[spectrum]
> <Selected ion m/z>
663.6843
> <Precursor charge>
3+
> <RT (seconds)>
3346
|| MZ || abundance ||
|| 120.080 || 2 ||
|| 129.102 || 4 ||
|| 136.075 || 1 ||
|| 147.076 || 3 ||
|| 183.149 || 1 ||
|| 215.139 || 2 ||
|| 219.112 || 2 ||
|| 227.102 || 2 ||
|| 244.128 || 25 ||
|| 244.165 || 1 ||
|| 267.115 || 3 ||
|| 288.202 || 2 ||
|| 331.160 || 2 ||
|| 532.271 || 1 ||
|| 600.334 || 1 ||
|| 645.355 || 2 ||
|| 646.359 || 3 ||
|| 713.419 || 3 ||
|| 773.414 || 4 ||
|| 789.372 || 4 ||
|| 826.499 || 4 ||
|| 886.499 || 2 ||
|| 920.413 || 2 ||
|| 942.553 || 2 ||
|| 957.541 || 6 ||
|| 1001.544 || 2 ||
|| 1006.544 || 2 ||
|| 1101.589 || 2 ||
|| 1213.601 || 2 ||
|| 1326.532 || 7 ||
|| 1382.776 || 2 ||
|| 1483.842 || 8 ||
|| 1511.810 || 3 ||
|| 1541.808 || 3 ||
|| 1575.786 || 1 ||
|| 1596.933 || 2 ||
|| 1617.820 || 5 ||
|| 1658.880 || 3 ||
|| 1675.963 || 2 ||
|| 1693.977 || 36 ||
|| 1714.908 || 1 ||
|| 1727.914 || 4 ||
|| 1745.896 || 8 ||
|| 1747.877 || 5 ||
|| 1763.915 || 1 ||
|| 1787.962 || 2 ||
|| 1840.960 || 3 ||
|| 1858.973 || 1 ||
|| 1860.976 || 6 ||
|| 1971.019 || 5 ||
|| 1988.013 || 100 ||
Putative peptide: AVDKSVLLMKPEAEFSPQ
Est. probability: 99%
PTMs: none | Error: +1.1 ppm | Share of listed intensity explained: 21% | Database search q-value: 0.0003 | Observed mass: 1988.031 Da | Residues the ladder does not order: A1-V6, K10-A13
Matched peaks: 120.080 is F immonium, 147.076 is y1, 227.102 is y2-NH3, 244.128 is y2, 331.160 is y3, 600.334 is b6, 713.419 is b7, 826.499 is b8, 957.541 is b9, 1382.776 is b13, 1511.810 is b14, 1658.880 is b15, 1745.896 is b16

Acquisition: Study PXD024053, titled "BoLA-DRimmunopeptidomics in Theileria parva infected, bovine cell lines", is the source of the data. Material from Bos taurus was analysed. Cell lysis, BoLA-I depletion then BoLA-DR immunoaffinity capture (ILA-21), acid elution, RP-HPLC fractionation with odd/even pooling; nanoLC-MS/MS on PepMap C18, HCD top20 on Orbitrap Fusion Lumos or Q Exactive HF-X. No protease was used to prepare these peptides.